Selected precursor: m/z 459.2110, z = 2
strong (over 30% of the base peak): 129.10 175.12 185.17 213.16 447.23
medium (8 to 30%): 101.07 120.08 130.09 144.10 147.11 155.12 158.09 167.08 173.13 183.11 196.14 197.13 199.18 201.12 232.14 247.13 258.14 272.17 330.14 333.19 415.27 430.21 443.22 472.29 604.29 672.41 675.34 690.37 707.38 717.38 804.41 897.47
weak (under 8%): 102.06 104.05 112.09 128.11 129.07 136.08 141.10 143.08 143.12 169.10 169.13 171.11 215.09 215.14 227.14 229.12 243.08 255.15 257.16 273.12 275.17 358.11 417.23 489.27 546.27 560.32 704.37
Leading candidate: (-17.03)-QMDLNTGR [99%]
Modified residues: cyclisation to pyroglutamate on the N-terminus
Chemical formula: C36H60N12O14S
Intensity explained: 28%
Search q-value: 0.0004
Source protein: Ribosome biogenesis protein BMS1 homolog (BMS1, Q14692)
Species: Homo sapiens
Observed mass: 916.407 Da
Order not fixed by the main ion series: Q1-M2
Peak identities: imm(Q) (101.07); imm(M) (104.05); imm(R-17) (112.09); y1-17 (158.09); y1 (175.12); a2 (215.09); y2 (232.14); b2 (243.08); internal NTG (273.12); y3 (333.19); b3 (358.11); y4-17 (430.21); y4 (447.23); y5 (560.32); y6 (675.34)

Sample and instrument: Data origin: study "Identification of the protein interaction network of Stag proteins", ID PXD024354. Material from Homo sapiens was analysed. Sample details: strain: HCT116 RAD21-mAID-mClover OsTIR1; material: chromatin-bound protein immunoprecipitate. Protease: trypsin. Analysis was carried out on Q Exactive. Note that fragments of known charge are reported as if singly charged.